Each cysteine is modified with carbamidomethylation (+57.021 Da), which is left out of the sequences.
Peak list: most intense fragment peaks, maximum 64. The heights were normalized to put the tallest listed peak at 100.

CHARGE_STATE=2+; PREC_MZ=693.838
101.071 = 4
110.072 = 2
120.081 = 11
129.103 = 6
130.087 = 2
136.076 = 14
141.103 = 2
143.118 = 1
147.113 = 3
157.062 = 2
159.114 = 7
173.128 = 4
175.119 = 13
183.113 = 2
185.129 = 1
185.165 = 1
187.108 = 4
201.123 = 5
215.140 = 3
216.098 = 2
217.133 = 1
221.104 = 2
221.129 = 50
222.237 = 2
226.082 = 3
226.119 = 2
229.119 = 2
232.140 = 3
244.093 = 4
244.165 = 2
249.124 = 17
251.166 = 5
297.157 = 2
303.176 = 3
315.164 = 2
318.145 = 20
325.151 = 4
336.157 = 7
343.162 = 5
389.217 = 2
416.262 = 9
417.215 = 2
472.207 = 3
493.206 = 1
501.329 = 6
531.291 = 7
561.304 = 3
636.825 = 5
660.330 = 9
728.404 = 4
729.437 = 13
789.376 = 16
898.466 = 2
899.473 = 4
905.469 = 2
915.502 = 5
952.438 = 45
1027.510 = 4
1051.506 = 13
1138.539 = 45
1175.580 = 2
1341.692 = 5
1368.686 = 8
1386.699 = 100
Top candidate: TFSVYEEDLQR
Reliability: 90%
Monoisotopic mass: 1385.6463 Da | Neutral mass: 1385.661 Da | Order not shown by the fragments: T1-F2
Fragment ions:
mz,ion
101.071,Imm-Q
120.081,Imm-F
136.076,Imm-Y
159.114,internal SV-28
175.119,y1
187.108,internal SV
201.123,internal DL-28
221.129,a2
229.119,internal DL
249.124,b2
303.176,y2
318.145,b3-18
336.157,b3
416.262,y3
417.215,b4-18
531.291,y4
660.330,y5
789.376,y6
952.438,y7
1051.506,y8
1138.539,y9

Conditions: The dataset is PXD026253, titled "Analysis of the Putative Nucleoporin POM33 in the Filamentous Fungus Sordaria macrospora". The biological material was derived from Sordaria macrospora. Conditions of this sample: material: mycelium; medium: biomalt maize medium (BMM), liquid; time: 3 days growth; extract: anti-TagRFP-T pulldown, in-gel tryptic digest. The peptides result from digestion with trypsin. Acquisition was done on Q Exactive HF. Charge deconvolution was applied to those fragments whose charge was readable.